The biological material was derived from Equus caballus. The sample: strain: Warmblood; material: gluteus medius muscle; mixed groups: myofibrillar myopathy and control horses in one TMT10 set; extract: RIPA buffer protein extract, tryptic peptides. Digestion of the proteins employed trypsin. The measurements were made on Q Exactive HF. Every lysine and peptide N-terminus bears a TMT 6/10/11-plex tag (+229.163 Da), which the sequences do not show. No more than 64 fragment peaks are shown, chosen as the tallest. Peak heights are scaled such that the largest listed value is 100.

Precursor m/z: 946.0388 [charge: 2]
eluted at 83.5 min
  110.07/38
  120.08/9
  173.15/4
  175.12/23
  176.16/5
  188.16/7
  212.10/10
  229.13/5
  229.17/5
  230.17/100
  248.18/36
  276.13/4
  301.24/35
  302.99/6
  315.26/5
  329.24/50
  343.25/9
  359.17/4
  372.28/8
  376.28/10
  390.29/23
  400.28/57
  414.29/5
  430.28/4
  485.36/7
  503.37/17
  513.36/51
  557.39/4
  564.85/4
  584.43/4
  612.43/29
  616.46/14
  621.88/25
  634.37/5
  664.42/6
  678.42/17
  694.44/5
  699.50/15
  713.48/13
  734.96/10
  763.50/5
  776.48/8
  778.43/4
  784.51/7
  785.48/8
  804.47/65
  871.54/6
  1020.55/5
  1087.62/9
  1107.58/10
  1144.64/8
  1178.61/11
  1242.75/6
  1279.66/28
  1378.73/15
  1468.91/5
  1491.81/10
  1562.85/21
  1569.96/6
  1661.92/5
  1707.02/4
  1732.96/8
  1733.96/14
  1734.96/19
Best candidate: VALVTASTDGIGFAIAR [very strong, 99%]
Modifications: only the fixed ones
Precursor error: -7.8 ppm
Matched intensity: 61%
Bond coverage: 12 of 16
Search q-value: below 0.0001
Protein: Dehydrogenase/reductase SDR family member 4 (A0A5F5PL32)
Location: 35-51
Protein's organism: Equus caballus
Precursor neutral mass: 1890.063 Da
Order taken from the database: T8-D9, G12-F13, A14-A16
Annotation: 175.12 is y1 +R, 430.28 is y4 +AIA, 634.37 is y6 +GF, 804.47 is y8 +GI, 1020.55 is y10 +TD, 1107.58 is y11 +S, 1178.61 is y12 +A, 1279.66 is y13 +T, 1378.73 is y14 +V, 1491.81 is y15 +L, 1562.85 is y16 +A, 329.24 is b1 +V, 400.28 is b2 +A, 513.36 is b3 +L, 612.43 is b4 +V, 713.48 is b5 +T, 784.51 is b6 +A, 871.54 is b7 +S, 1087.62 is b9 +TD, 1144.64 is b10 +G, 229.13 is y2-NH3, 301.24 is a1, 372.28 is a2, 485.36 is a3, 584.43 is a4, 276.13 is GFA internal, 120.08 is imm F, 230.17 is cleaved tag